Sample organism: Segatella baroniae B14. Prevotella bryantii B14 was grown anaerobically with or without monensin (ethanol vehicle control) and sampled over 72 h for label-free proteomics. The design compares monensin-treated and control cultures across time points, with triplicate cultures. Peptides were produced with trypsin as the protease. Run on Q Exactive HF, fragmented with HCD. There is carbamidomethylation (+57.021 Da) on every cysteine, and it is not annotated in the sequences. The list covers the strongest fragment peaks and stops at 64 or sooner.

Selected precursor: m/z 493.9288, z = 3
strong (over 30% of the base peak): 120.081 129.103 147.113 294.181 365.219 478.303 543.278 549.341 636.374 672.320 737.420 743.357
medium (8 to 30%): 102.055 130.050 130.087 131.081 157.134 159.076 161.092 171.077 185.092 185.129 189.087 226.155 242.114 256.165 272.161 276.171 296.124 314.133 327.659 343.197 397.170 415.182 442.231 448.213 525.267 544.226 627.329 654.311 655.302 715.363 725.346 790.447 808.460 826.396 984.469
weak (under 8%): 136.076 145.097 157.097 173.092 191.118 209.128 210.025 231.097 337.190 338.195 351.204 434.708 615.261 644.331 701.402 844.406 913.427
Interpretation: KPSETEATSALAFK (0.99)
Modifications: none
Bond coverage: 12 of 13
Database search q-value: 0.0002
Measured neutral mass: 1478.765 Da
Residues the ladder does not order: K1-P2
Fragment annotation: {"102.055": "imm E", "120.081": "imm F", "129.103": "y1-18", "130.087": "y1-17", "131.081": "internal SA-28", "145.097": "internal AT-28", "147.113": "y1", "157.097": "b3^2", "157.134": "internal AL-28", "159.076": "internal SA", "161.092": "internal TS-28", "171.077": "internal TS-18", "173.092": "internal AT", "185.092": "internal PS", "185.129": "internal AL", "189.087": "internal TS", "209.128": "b2-17", "226.155": "b2", "231.097": "internal ET", "256.165": "internal ALA", "272.161": "internal SAL", "276.171": "y2-18", "294.181": "y2", "296.124": "internal PSE-18", "314.133": "internal PSE", "327.659": "b6-18^2", "343.197": "internal SALA", "365.219": "y3", "415.182": "internal PSET", "442.231": "b4", "478.303": "y4", "525.267": "b5-18", "543.278": "b5", "544.226": "internal PSETE", "549.341": "y5", "615.261": "internal PSETEA", "636.374": "y6", "654.311": "b6-18", "672.320": "b6", "715.363": "a7", "725.346": "b7-18", "737.420": "y7", "743.357": "b7", "790.447": "y8-18", "808.460": "y8", "826.396": "b8-18", "844.406": "b8", "913.427": "b9-18", "984.469": "b10-18"}